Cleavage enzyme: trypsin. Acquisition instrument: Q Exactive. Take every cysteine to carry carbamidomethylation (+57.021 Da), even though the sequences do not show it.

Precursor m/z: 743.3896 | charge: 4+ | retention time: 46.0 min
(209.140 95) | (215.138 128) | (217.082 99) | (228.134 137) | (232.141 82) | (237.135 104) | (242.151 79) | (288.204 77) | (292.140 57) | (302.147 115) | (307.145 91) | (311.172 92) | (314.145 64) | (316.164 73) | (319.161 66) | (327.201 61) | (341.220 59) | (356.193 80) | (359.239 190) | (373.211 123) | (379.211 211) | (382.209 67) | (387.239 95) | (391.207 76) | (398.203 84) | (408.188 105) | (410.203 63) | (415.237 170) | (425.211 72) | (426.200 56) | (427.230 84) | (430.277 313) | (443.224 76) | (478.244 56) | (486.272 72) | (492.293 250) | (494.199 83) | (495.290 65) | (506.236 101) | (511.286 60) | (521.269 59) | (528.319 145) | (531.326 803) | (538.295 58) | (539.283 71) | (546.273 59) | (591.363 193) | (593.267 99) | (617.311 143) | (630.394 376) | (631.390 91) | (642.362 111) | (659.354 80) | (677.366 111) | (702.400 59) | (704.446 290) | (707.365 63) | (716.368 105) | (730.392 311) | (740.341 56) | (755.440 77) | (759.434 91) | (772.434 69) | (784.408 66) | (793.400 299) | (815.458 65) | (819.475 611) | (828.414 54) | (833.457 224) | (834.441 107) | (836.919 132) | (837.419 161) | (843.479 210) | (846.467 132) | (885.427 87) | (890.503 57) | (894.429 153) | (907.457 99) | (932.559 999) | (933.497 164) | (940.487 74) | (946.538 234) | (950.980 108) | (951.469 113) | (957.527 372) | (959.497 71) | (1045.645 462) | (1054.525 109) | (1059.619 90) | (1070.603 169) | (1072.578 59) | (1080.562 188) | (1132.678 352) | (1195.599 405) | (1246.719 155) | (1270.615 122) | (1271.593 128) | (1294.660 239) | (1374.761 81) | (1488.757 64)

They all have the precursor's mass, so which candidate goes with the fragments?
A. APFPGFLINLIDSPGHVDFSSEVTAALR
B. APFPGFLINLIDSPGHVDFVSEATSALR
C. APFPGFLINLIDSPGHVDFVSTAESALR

A, i.e. APFPGFLINLIDSPGHVDFSSEVTAALR.

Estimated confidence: confident, 99%
Fragment matches:
288.204: y2
292.140: internal PGH
302.147: internal FPG
316.164: b3
341.220: internal LIN
359.239: y3
391.207: internal PGHV
415.237: internal PGFL
430.277: y4
506.236: internal PGHVD
528.319: internal PGFLI
531.326: y5
546.273: internal PFPGF
617.311: b6
630.394: y6
642.362: internal PGFLIN
659.354: internal PFPGFL
702.400: a7
707.365: y13-H2O(2+)
716.368: y13(2+)
730.392: b7
759.434: y7
784.408: y15-H2O(2+)
793.400: y15(2+)
828.414: y16-NH3(2+)
834.441: y23(3+)
836.919: y16(2+)
837.419: y16(2+)+i
843.479: b8
846.467: y8
885.427: y17-H2O(2+)
894.429: y17(2+)
933.497: y9
940.487: b9-NH3
950.980: y18(2+)
957.527: b9
1054.525: b20-NH3(2+)
1070.603: b10
1080.562: y10
1195.599: y11
1294.660: y12
1488.757: y14